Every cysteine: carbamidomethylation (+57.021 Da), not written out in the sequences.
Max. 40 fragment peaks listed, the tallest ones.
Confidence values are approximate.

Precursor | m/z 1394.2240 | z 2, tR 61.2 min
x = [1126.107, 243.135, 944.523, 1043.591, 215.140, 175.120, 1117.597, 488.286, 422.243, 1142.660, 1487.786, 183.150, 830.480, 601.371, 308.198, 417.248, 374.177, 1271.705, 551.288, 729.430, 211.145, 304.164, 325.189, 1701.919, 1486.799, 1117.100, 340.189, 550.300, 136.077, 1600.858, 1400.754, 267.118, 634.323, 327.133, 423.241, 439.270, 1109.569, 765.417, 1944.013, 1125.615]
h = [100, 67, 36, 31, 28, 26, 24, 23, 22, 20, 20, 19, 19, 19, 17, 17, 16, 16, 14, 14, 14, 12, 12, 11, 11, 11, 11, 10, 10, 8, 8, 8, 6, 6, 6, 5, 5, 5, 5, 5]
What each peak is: y1+ 175.120 | y2+ 304.164 | y3+ 417.248 | y4+ 488.286 | y5+ 601.371 | y6+ 729.430 | y7+ 830.480 | y8+ 944.523 | y9+ 1043.591 | y10+ 1142.660 | y11+ 1271.705 | y12+ 1400.754 | y13+ 1487.786 | y14+ 1600.858 | y15+ 1701.919 | y17+ 1944.013 | y20++ 1126.107 | b2+ 243.135 | b3+ 374.177 | y20-H2O++ 1117.100 | y20-NH3++ 1117.597 | a2+ 215.140 | internal PL-CO 183.150 | internal PL 211.145 | internal PPL 308.198 | internal PLN 325.189 | internal PPLN 422.243 | internal PPLNQ 550.300 | immonium Y 136.077
Assignment: LEMYPPLNQTLSQ(+0.98)EVVNTQLALER
Posterior probability: 99%
Other contenders: none
Modifications: deamidation on Q13
Formula: C122H199N31O41S
Precursor error: +6.2 ppm
Source protein: Centrosomal protein of 76 kDa (CEP76, Q8TAP6)
Residues: 250-273
Organism: Homo sapiens
Measured neutral mass: 2786.433 Da

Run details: Sample source (organism): Homo sapiens. Digest: trypsin. The fragmentation method was HCD.